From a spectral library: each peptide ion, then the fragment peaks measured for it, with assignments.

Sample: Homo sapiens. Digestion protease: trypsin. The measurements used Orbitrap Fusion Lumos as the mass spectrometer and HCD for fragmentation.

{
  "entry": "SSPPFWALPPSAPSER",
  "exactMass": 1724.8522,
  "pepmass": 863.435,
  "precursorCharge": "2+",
  "mz": [147.113, 159.091, 175.119, 178.194, 183.149, 185.165, 195.112, 201.123, 212.140, 213.159, 244.166, 245.129, 254.114, 260.143, 288.138, 297.120, 314.186, 316.115, 342.182, 359.209, 369.178, 431.211, 488.248, 500.265, 502.246, 528.263, 571.308, 599.300, 615.322, 666.307, 684.296, 684.391, 702.328, 712.384, 737.349, 743.369, 755.357, 773.364, 776.404, 799.404, 822.411, 823.403, 840.423, 850.430, 858.452, 868.436, 870.413, 886.447, 916.491, 944.521, 953.506, 1024.545, 1059.580, 1085.477, 1116.601, 1210.621, 1212.613, 1215.659, 1284.637, 1313.599, 1314.625, 1357.687, 1454.742, 1513.654],
  "intensity": [2, 2, 5, 2, 2, 5, 2, 2, 2, 3, 2, 2, 2, 4, 2, 2, 2, 2, 10, 5, 2, 2, 5, 4, 5, 6, 3, 9, 2, 2, 2, 3, 3, 12, 2, 6, 5, 4, 50, 3, 3, 5, 100, 2, 2, 5, 2, 7, 2, 6, 21, 25, 4, 4, 4, 12, 3, 2, 2, 2, 2, 5, 9, 3],
  "ion": ["", "Imm-W", "y1", "", "", "", "internal PP", "", "", "", "", "internal PF", "b3-18", "", "", "", "", "", "internal PPF", "", "b4", "internal PFW", "y4", "", "internal PFWA", "internal PPFW", "", "internal PPFWA", "", "", "", "", "b6", "internal PPFWAL", "", "y7", "b7-18", "b7", "y14(2+)", "", "y8-18", "y8-17", "y8", "", "a8", "b8-18", "", "b8", "", "", "y9", "y10", "", "", "", "y11", "", "", "", "", "", "y12", "y13", ""]
}
Confidence in the match: confident, 99%

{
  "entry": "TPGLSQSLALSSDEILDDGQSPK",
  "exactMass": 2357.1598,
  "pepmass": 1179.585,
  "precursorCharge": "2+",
  "mz": [168.134, 171.113, 178.220, 199.107, 200.491, 216.098, 244.165, 256.129, 268.166, 302.118, 312.151, 331.199, 337.189, 341.219, 369.213, 398.201, 465.248, 473.272, 483.262, 494.660, 516.279, 566.294, 570.288, 584.313, 631.306, 653.330, 671.333, 716.356, 746.334, 754.410, 756.424, 766.403, 767.409, 784.422, 837.449, 855.461, 859.415, 950.534, 968.543, 972.493, 1101.543, 1112.539, 1129.545, 1147.440, 1155.545, 1171.079, 1199.553, 1216.575, 1303.599, 1304.603, 1390.628, 1503.719, 1574.760, 1575.756, 1687.866, 1688.842, 1774.891, 1775.857, 1990.964],
  "intensity": [7, 20, 75, 17, 8, 12, 51, 43, 22, 10, 9, 28, 12, 34, 15, 11, 10, 11, 16, 12, 66, 17, 14, 16, 39, 15, 21, 13, 29, 17, 18, 13, 16, 21, 22, 43, 39, 15, 22, 22, 29, 12, 17, 15, 14, 25, 14, 19, 37, 39, 100, 75, 72, 80, 20, 24, 34, 42, 24],
  "ion": ["", "a2", "", "b2", "", "internal SQ", "y2", "b3", "internal PGL", "", "", "y3", "", "a4", "b4", "", "", "", "", "", "y5", "b6-18", "internal PGLSQS", "b6", "y6", "b7-18", "b7", "", "y7", "", "a8", "b8-18", "", "b8", "b9-18", "b9", "y8", "b10-18", "b10", "y9", "y10", "", "", "", "", "precursor-17(2+)", "y11-17", "y11", "y12", "y12 13C", "y13", "y14", "y15", "y15 13C", "", "", "y17", "", ""]
}
Confidence in the match: confident, 99%

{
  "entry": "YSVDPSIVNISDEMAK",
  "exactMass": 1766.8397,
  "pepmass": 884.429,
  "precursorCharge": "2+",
  "mz": [147.113, 159.113, 173.128, 178.218, 185.092, 187.108, 188.103, 198.087, 201.123, 216.098, 218.150, 223.108, 233.092, 251.103, 280.166, 282.109, 298.176, 300.120, 302.135, 311.172, 329.183, 332.161, 349.192, 351.204, 395.194, 397.246, 465.199, 478.235, 494.263, 511.289, 512.276, 593.263, 624.372, 652.334, 671.373, 680.294, 704.360, 719.901, 762.359, 793.379, 817.442, 826.435, 907.421, 973.469, 987.538, 1006.489, 1072.536, 1088.594, 1119.572, 1140.552, 1206.115, 1206.609, 1221.646, 1244.682, 1255.582, 1285.647, 1286.640, 1303.655, 1341.734, 1368.662, 1418.680, 1420.726, 1438.788, 1517.750],
  "intensity": [5, 3, 6, 3, 7, 4, 4, 12, 5, 14, 10, 20, 10, 29, 6, 6, 8, 4, 11, 11, 7, 12, 4, 4, 5, 4, 17, 7, 4, 9, 4, 4, 5, 17, 7, 23, 3, 100, 3, 9, 4, 3, 32, 4, 5, 45, 4, 8, 12, 3, 8, 23, 6, 6, 8, 4, 5, 73, 14, 4, 20, 4, 50, 5],
  "ion": ["y1", "internal SV-28", "", "", "internal PS", "internal SV", "", "", "y2-17", "", "y2", "a2", "b2-18", "b2", "internal PSI-18", "internal DPS-18", "internal PSI", "internal DPS", "internal SVD", "", "", "b3-18", "y3", "", "", "internal PSIV", "b4", "y4", "", "internal PSIVN", "", "y5", "internal PSIVNI", "y12(2+)", "", "y6", "", "", "", "y7", "", "", "y8", "", "", "y9", "", "", "y10", "", "", "y11", "", "", "", "y12-18", "y12-17", "y12", "", "", "y13", "", "", "y14"]
}
Confidence in the match: confident, 99%

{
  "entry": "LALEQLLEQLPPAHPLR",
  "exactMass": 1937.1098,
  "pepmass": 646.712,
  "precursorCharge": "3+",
  "mz": [157.133, 167.082, 175.119, 185.092, 185.128, 195.113, 197.128, 215.139, 221.129, 233.165, 240.098, 243.134, 249.124, 258.109, 266.151, 282.145, 284.161, 298.214, 344.198, 345.707, 353.220, 362.208, 371.194, 381.214, 385.258, 394.233, 403.112, 403.232, 409.744, 431.230, 466.269, 484.277, 522.318, 528.284, 555.315, 597.840, 598.342, 617.379, 627.384, 629.326, 668.400, 675.354, 690.406, 740.467, 741.464, 764.448, 767.514, 787.461, 811.506, 818.479, 900.545, 911.517, 1010.585, 1011.586, 1028.599, 1038.583, 1045.606, 1078.631, 1082.654, 1097.617, 1157.644, 1194.668, 1195.670, 1270.732],
  "intensity": [10, 5, 14, 12, 18, 5, 8, 9, 11, 7, 5, 10, 6, 8, 10, 10, 14, 5, 29, 8, 7, 6, 18, 10, 10, 47, 12, 5, 6, 6, 5, 11, 7, 6, 6, 17, 25, 40, 16, 5, 11, 6, 23, 5, 9, 30, 6, 100, 6, 59, 11, 51, 18, 19, 9, 6, 18, 8, 8, 39, 11, 36, 39, 5],
  "ion": ["a2", "", "y1", "", "b2", "", "", "", "", "", "", "", "", "", "internal PPA", "", "", "b3", "", "y6(2+)", "", "", "internal LEQ", "", "y3", "y7(2+)", "", "", "", "", "", "internal LEQL", "y4", "", "b5", "", "", "", "", "", "b6", "", "y6", "", "", "", "", "y7", "", "", "y8", "", "a9", "y9-17", "y9", "b9", "", "", "", "", "y10", "", "", "y11"]
}
Confidence in the match: confident, 99%

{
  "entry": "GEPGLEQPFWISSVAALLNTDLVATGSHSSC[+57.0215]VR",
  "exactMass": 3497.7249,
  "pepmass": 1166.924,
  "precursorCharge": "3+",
  "mz": [178.224, 244.166, 268.166, 351.203, 397.209, 431.209, 454.232, 525.268, 583.274, 608.287, 626.283, 662.844, 706.870, 711.336, 712.331, 742.383, 745.347, 746.346, 889.398, 894.969, 950.973, 955.468, 990.447, 1042.521, 1061.479, 1068.545, 1099.557, 1104.903, 1105.233, 1111.553, 1123.062, 1142.531, 1160.547, 1180.108, 1204.662, 1254.617, 1256.594, 1263.626, 1272.622, 1273.640, 1325.320, 1333.699, 1386.192, 1388.638, 1389.661, 1394.704, 1412.725, 1445.751, 1446.784, 1450.243, 1451.219, 1483.750, 1484.748, 1489.707, 1523.759, 1603.742, 1609.315, 1700.798, 1716.827, 1788.926, 1829.921, 1900.970, 1971.940, 1973.009],
  "intensity": [21, 23, 16, 22, 48, 18, 23, 55, 21, 19, 21, 15, 19, 46, 19, 21, 16, 18, 42, 16, 16, 27, 40, 16, 99, 35, 17, 24, 100, 24, 29, 15, 57, 28, 16, 20, 16, 38, 16, 36, 17, 26, 20, 34, 26, 72, 16, 15, 15, 25, 21, 17, 20, 24, 17, 61, 16, 15, 43, 25, 25, 23, 22, 18],
  "ion": ["", "", "internal PGL", "", "internal EPGL", "internal PFW", "b5", "internal PGLEQ", "b6", "y5", "", "", "", "b7", "", "", "y6", "", "y8", "", "y18(2+)", "b9", "y9", "", "y10", "", "", "y31(3+)", "", "", "y22(2+)", "y11-18", "y11", "", "", "b11", "y12-17", "y24-18(2+)", "y24(2+)", "y12", "", "", "y26-17(2+)", "y13", "", "y26(2+)", "", "", "", "y27-17(2+)", "", "", "", "y14", "", "y15", "", "", "y16", "", "y17", "y18", "", ""]
}
Confidence in the match: fairly confident, 90%